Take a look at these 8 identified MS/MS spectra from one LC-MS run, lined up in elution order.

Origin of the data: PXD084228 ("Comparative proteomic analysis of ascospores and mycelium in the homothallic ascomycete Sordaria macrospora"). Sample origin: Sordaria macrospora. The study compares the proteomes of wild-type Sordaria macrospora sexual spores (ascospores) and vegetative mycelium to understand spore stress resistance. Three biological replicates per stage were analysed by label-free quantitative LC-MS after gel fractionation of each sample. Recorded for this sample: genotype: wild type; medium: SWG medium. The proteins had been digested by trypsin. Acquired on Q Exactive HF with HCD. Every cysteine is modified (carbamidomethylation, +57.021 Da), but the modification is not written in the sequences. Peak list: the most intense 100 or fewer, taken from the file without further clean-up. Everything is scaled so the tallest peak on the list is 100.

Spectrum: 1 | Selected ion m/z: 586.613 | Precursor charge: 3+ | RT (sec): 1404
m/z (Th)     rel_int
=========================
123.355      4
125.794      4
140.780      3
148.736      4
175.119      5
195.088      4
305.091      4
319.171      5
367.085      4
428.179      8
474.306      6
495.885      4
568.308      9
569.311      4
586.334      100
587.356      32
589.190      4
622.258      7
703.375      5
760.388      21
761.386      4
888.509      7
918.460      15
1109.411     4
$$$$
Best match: GHPSGADFASAGNDSVIR
Confidence in the match: high
Theoretical neutral mass: 1756.8129 Da; Bonds covered: 7 of 17; From protein: Uncharacterized protein (SMACR_01567, A0A8S9A1I9); Location: 213-230; Protein's organism: Sordaria macrospora; Precursor neutral mass: 1756.817 Da
Fragment ions: 175.119 [y1]; 474.306 [y4]; 703.375 [y6]; 760.388 [y7]; 918.460 [y9]; 195.088 [b2]; 622.258 [b7]; 428.179 [internal-PSGAD]; 761.386 [y7 isotope]

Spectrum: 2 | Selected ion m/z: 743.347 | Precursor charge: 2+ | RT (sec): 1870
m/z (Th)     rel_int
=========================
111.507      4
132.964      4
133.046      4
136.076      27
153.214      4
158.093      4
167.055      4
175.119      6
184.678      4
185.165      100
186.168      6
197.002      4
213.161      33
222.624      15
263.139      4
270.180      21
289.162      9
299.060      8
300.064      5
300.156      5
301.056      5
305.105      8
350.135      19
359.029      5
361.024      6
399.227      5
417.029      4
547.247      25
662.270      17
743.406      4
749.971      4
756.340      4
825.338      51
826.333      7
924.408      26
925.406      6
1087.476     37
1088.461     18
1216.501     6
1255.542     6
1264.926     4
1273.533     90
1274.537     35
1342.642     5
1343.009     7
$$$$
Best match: VIGEYVYDEEGGR
Confidence in the match: very high
Theoretical neutral mass: 1484.6783 Da; Bonds covered: 9 of 12; From protein: Sulfatase-modifying factor enzyme domain-containing protein (SMACR_01803, A0A8S9A3S9); Location: 143-155; Protein's organism: Sordaria macrospora; Precursor neutral mass: 1484.679 Da
Fragment ions: 175.119 [y1]; 289.162 [y3]; 547.247 [y5]; 662.270 [y6]; 825.338 [y7]; 924.408 [y8]; 1087.476 [y9]; 1216.501 [y10]; 1273.533 [y11]; 213.161 [b2]; 270.180 [b3]; 399.227 [b4]; 158.093 [y1-NH3]; 1255.542 [y11-H2O]; 185.165 [a2]; 263.139 [internal-YV]; 300.156 [internal-IGE]; 350.135 [internal-GEY]; 136.076 [imm. Y]; 186.168 [a2 isotope]; 925.406 [y8 isotope]; 1274.537 [y11 isotope]

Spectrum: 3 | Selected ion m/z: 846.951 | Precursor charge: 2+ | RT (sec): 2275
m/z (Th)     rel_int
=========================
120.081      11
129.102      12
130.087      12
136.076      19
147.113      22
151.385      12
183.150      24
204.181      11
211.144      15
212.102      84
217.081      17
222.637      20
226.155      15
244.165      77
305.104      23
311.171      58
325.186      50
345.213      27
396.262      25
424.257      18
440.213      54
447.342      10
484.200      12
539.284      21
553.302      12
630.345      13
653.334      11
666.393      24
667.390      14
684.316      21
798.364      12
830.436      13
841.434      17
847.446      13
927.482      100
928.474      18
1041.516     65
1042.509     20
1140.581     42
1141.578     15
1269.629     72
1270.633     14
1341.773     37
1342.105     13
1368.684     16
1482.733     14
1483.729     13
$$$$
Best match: LPNVEVNPAEGEVTPK
Confidence in the match: very high
Theoretical neutral mass: 1691.8730 Da; Bonds covered: 11 of 15; From protein: Glycosyl transferase CAP10 domain-containing protein (SMACR_03554, A0A8S9A2T6); Location: 300-315; Protein's organism: Sordaria macrospora; Precursor neutral mass: 1691.887 Da
Fragment ions: 147.113 [y1]; 244.165 [y2]; 345.213 [y3]; 630.345 [y6]; 830.436 [y8]; 927.482 [y9]; 1041.516 [y10]; 1140.581 [y11]; 1269.629 [y12]; 1368.684 [y13]; 1482.733 [y14]; 211.144 [b2]; 325.186 [b3]; 424.257 [b4]; 553.302 [b5]; 129.102 [y1-H2O]; 130.087 [y1-NH3]; 226.155 [y2-H2O]; 183.150 [a2]; 396.262 [a4]; 212.102 [internal-PN]; 311.171 [internal-PNV]; 440.213 [internal-PNVE]; 484.200 [internal-PAEGE]; 539.284 [internal-PNVEV]; 1141.578 [y11 isotope]; 1270.633 [y12 isotope]; 1483.729 [y14 isotope]

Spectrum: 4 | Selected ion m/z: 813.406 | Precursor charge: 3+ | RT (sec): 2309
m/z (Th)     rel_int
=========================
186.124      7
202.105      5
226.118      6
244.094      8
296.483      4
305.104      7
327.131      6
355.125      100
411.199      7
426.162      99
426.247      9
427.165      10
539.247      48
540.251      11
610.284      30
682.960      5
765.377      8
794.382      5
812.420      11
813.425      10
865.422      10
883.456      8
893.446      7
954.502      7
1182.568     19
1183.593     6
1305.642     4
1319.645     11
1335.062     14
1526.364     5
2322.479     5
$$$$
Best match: [-17.0265]-QDQALAVPQGQHNNAAGESLPGPR
Confidence in the match: high
Theoretical neutral mass: 2437.1734 Da; Bonds covered: 9 of 23; From protein: PPM-type phosphatase domain-containing protein (SMACR_12795, A0A8S8ZX56); Location: 131-154; Protein's organism: Sordaria macrospora; Precursor neutral mass: 2437.196 Da
Fragment ions: 426.247 [y4]; 883.456 [y9]; 954.502 [y10]; 1319.645 [y13]; 865.422 [y17++]; 355.125 [b3]; 426.162 [b4]; 539.247 [b5]; 610.284 [b6]; 327.131 [a3]; 226.118 [internal-PQ]; 244.094 [internal-DQ]; 411.199 [internal-PQGQ]; 427.165 [b4 isotope]; 540.251 [b5 isotope]

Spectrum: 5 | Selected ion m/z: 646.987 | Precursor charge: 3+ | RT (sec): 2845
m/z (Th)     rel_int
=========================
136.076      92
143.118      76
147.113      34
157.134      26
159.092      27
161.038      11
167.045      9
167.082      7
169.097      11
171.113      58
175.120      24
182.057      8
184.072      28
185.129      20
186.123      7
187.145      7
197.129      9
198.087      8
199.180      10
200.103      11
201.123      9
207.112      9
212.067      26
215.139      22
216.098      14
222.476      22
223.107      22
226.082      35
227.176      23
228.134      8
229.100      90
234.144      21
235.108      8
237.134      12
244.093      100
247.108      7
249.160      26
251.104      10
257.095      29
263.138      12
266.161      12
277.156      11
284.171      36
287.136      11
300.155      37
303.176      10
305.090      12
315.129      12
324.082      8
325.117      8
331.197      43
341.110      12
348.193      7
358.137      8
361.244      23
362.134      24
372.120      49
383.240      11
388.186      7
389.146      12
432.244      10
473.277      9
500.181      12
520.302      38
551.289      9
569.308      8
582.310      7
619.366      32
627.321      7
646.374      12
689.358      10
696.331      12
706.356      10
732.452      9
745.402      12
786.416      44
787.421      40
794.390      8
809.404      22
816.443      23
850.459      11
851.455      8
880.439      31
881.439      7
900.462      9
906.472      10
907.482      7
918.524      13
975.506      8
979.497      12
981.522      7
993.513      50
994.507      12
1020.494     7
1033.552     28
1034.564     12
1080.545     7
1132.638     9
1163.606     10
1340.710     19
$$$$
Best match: NNEAQSYVDWLVHVHK
Confidence in the match: very high
Theoretical neutral mass: 1937.9384 Da; Bonds covered: 10 of 15; From protein: Uncharacterized protein (SMACR_05922, A0A8S9A0C2); Location: 1006-1021; Protein's organism: Sordaria macrospora; Precursor neutral mass: 1937.939 Da
Fragment ions: 147.113 [y1]; 284.171 [y2]; 383.240 [y3]; 520.302 [y4]; 619.366 [y5]; 732.452 [y6]; 918.524 [y7]; 1033.552 [y8]; 1132.638 [y9]; 358.137 [b3]; 266.161 [y2-H2O]; 212.067 [b2-NH3]; 341.110 [b3-NH3]; 136.076 [imm. Y]; 159.092 [imm. W]; 1034.564 [y8 isotope]

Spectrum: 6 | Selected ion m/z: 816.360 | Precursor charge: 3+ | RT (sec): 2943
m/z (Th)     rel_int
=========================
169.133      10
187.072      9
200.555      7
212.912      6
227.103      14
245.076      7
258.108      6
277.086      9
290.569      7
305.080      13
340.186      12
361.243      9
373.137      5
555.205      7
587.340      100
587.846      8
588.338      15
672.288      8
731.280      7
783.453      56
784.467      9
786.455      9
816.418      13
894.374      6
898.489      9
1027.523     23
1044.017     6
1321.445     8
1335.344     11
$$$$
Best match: EAAGEDVEM[+15.9949]EDEVEDPVPELTK
Confidence in the match: high
Theoretical neutral mass: 2446.0581 Da; Bonds covered: 7 of 21; From protein: CDC48 protein (SMACR_00109, A0A8S8ZNS3); Location: 735-756; Protein's organism: Sordaria macrospora; Precursor neutral mass: 2446.058 Da
Fragment ions: 361.243 [y3]; 587.340 [y5]; 783.453 [y7]; 898.489 [y8]; 1027.523 [y9]; 672.288 [b7]; 1321.445 [b12]; 555.205 [b6-H2O]; 187.072 [internal-GE]; 227.103 [internal-PE]; 245.076 [internal-ED]; 258.108 [internal-AGE]; 277.086 [internal-EM[+15.9949]]; 340.186 [internal-PEL]; 373.137 [internal-AGED]; 588.338 [y5 isotope]

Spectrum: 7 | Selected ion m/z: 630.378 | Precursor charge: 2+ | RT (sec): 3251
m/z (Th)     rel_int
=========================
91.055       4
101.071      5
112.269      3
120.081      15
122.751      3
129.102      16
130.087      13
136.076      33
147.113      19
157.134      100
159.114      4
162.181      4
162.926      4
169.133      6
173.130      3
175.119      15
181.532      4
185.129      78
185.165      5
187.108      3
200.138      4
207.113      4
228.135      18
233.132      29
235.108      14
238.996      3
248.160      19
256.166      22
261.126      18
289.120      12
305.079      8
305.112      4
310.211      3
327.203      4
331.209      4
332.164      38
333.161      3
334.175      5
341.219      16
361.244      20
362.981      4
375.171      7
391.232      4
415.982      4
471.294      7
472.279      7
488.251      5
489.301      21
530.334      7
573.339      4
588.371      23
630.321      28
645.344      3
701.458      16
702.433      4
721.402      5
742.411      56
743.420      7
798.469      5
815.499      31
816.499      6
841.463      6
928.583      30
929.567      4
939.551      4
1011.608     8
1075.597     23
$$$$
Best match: AIM[+15.9949]LNLVQLTK
Confidence in the match: very high
Theoretical neutral mass: 1258.7319 Da; Bonds covered: 9 of 10; From protein: Vacuolar protein sorting-associated protein 1 (SMACR_04485, A0A8S8ZX08); Location: 644-654; Protein's organism: Sordaria macrospora; Precursor neutral mass: 1258.741 Da
Fragment ions: 147.113 [y1]; 248.160 [y2]; 361.244 [y3]; 489.301 [y4]; 588.371 [y5]; 701.458 [y6]; 815.499 [y7]; 928.583 [y8]; 185.129 [b2]; 332.164 [b3]; 129.102 [y1-H2O]; 130.087 [y1-NH3]; 471.294 [y4-H2O]; 472.279 [y4-NH3]; 798.469 [y7-NH3]; 157.134 [a2]; 200.138 [internal-LN-CO]; 228.135 [internal-LN]; 233.132 [internal-IM[+15.9949]-CO]; 261.126 [internal-IM[+15.9949]]; 327.203 [internal-NLV]; 341.219 [internal-LNL]; 375.171 [internal-M[+15.9949]LN]; 488.251 [internal-IM[+15.9949]LN]; 101.071 [imm. Q]; 816.499 [y7 isotope]

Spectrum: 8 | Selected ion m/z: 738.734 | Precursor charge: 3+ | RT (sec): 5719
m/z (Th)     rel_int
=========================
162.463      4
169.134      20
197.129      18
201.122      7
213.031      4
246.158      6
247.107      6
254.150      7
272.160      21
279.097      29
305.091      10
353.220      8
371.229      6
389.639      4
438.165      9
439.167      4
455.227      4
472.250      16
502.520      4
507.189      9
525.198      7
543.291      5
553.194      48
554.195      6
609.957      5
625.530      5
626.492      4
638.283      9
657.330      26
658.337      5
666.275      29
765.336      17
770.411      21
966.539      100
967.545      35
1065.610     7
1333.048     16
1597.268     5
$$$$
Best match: [-17.0265]-QYYDIVLSAIVPVLNAPEAR
Confidence in the match: very high
Theoretical neutral mass: 2213.1732 Da; Bonds covered: 11 of 19; From protein: Importin N-terminal domain-containing protein (SMACR_03526, A0A8S9A677); Location: 450-469; Protein's organism: Sordaria macrospora; Precursor neutral mass: 2213.180 Da
Fragment ions: 246.158 [y2]; 472.250 [y4]; 543.291 [y5]; 657.330 [y6]; 770.411 [y7]; 966.539 [y9]; 1065.610 [y10]; 438.165 [b3]; 553.194 [b4]; 666.275 [b5]; 765.336 [b6]; 455.227 [y4-NH3]; 247.107 [a2]; 525.198 [a4]; 638.283 [a5]; 169.134 [internal-VP-CO]; 197.129 [internal-VP]; 201.122 [internal-LS]; 254.150 [internal-LSA-H2O]; 272.160 [internal-LSA]; 279.097 [internal-YD]; 371.229 [internal-VLSA]; 439.167 [b3 isotope]; 554.195 [b4 isotope]; 658.337 [y6 isotope]; 967.545 [y9 isotope]